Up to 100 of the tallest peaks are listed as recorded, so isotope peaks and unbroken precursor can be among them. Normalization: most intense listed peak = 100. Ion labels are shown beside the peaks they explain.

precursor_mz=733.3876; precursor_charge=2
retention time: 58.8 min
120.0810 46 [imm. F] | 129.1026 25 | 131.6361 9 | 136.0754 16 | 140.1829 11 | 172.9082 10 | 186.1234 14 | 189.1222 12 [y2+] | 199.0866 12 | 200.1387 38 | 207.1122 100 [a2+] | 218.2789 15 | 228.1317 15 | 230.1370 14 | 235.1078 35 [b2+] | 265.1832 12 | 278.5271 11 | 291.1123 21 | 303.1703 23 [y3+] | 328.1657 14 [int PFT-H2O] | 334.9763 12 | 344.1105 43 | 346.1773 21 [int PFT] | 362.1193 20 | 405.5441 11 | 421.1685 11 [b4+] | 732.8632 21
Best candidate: SFEGIGKPFTVNLG, 55%
Observed mass: 1464.761 Da

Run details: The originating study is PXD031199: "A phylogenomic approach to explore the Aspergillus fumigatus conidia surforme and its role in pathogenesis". Trypsin shaving of the conidial surface of four Aspergillus species (A. fumigatus, A. fischeri, A. oerlinghausenensis, A. lentulus) in resting and swollen (4 h germinated) conidia. The aim is to find surface proteins unique to A. fumigatus. Three biological replicates per species. Trypsin shaving of 1e9 conidia for 5 min at 37 C, filtered, acidified, dried; nanoLC (C18, 90 min gradient) on Q Exactive HF, Top15 DDA, positive mode. Sample conditions: material: conidial surface peptides (trypsin shaving); medium: potato dextrose agar. The peptides come from proteins digested with trypsin. MS instrument: Q Exactive HF.